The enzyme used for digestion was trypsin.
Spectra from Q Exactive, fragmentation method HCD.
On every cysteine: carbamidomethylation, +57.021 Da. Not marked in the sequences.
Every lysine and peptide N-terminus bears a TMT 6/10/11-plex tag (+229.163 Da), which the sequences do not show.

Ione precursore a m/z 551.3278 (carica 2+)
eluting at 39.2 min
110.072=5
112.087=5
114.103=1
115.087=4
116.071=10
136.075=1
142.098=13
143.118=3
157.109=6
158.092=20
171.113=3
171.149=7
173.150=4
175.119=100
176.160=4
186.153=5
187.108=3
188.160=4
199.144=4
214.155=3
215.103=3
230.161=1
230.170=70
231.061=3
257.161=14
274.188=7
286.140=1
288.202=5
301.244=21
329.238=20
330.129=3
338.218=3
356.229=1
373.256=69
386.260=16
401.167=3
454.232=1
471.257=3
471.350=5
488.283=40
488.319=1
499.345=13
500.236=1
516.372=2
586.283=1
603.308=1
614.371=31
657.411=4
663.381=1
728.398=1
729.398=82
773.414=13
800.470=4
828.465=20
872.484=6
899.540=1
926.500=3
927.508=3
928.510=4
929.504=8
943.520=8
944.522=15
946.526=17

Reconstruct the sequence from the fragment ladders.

The precursor ion (m/z 551.3278, charge 2+) has a neutral mass of 1100.641 Da.

Start at 19.018 (water plus a proton) and follow the y series from the C-terminus:
y1 175.119: +156.101 = R
y2 274.188: +99.069 = V
y3 373.256: +99.068 = V
y4 488.283: +115.027 = perhaps D
y5 603.308: +115.025 = D
y7 773.414: +170.106 = possibly A + V, or G + L/I
Remainder from the last y ion to MH+: 328.23 = V with the terminal +229.16

b-ion ladder, read starting at the N-terminus, from a single proton (1.007):
b1 329.238: +328.231 = V with the terminal +229.16
b2 386.260: +57.022 = G
b3 499.345: +113.085 = L/I
b4 614.371: +115.026 = D
b5 729.398: +115.027 = perhaps D
b6 828.465: +99.067 = V
From the last b ion up to MH+ less water: 255.17 = possibly R + V

What the steps support is VGLD[gap 115.027]VVR; they leave the rest open. Read L as L or I.

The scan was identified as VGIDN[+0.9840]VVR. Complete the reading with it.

- N[+0.9840]: calculated 115.027, observed 115.027
The whole peptide comes to 1100.639 Da, against 1100.641 measured.

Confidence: 0.99
Explained peaks: y1 (175.119), y2 (274.188), y3 (373.256), y4 (488.283), y5 (603.308), y7 (773.414), b1 (329.238), b2 (386.260), b3 (499.345), b4 (614.371), b5 (729.398), b6 (828.465), y1-H2O (157.109), y1-NH3 (158.092), y2-NH3 (257.161), y3-NH3 (356.229), y4-NH3 (471.257), y5-NH3 (586.283), a1 (301.244), a3 (471.350), a6 (800.470), internal GI-CO (143.118), internal GI (171.113), internal VV-CO (171.149), internal N[+0.9840]V-CO (187.108), internal VV (199.144), internal N[+0.9840]V (215.103), internal DN[+0.9840] (231.061), internal GID (286.140), internal DN[+0.9840]V (330.129), internal GIDN[+0.9840] (401.167), imm(R-NH3) (112.087), tag ion (230.170)